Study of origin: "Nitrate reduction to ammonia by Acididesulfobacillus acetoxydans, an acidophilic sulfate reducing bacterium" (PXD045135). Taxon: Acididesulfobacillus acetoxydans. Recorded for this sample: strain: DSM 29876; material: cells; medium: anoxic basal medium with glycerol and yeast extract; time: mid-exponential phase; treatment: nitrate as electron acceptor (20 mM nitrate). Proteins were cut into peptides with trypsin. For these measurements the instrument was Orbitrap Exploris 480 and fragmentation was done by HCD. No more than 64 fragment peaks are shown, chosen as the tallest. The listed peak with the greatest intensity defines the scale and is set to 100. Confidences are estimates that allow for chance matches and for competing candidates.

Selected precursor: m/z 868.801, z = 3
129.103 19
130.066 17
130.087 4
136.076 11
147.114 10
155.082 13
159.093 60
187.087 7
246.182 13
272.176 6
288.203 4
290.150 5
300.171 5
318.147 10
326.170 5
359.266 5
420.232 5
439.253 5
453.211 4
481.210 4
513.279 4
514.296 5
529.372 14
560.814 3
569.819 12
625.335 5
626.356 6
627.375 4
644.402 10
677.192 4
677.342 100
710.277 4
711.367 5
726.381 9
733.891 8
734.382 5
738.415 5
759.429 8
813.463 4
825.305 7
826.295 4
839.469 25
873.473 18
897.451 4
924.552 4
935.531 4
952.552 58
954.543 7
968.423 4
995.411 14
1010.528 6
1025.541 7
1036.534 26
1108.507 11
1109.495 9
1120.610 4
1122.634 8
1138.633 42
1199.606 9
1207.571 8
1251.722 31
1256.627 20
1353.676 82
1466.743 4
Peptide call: IKGTNPDLIWLPGYYNDDGLIVK
P(correct): 99%
Runners-up: none found
Theoretical neutral mass: 2603.3635 Da
Matched intensity: 81%
Bond coverage: 16 of 22
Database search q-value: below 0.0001
From protein: Extracellular ligand-binding receptor (DEACI_0435, A0A8S0XAH4)
Position in protein: 228-250
Annotation: 677.342 -> y12^2 | 1353.676 -> y12 | 159.093 -> Imm-W | 952.552 -> b9 | 1138.633 -> b10 | 1251.722 -> b11 | 1036.534 -> y9 | 839.469 -> b8 | 1256.627 -> y11 | 129.103 -> y1-18 | 873.473 -> y8 | 529.372 -> y5 | 155.082 -> int(PG) | 246.182 -> y2 | 569.819 -> b10^2 | 136.076 -> Imm-Y | 318.147 -> int(PGY) | 147.114 -> y1 | 644.402 -> y6 | 1199.606 -> y10 | 726.381 -> b7 | 759.429 -> y7 | 733.891 -> y13^2 | 272.176 -> int(IW-28) | 626.356 -> b11^2 | 300.171 -> int(IW) | 514.296 -> b5 | 625.335 -> int(PDLIW) | 326.170 -> int(PDL) | 359.266 -> y3 | 420.232 -> b8^2 | 710.277 -> int(PGYYND) | 935.531 -> b9-17 | 627.375 -> y6-17 | 924.552 -> a9 | 1120.610 -> b10-18 | 130.087 -> y1-17 | 481.210 -> int(PGYY) | 1466.743 -> y13 | 560.814 -> b10-18^2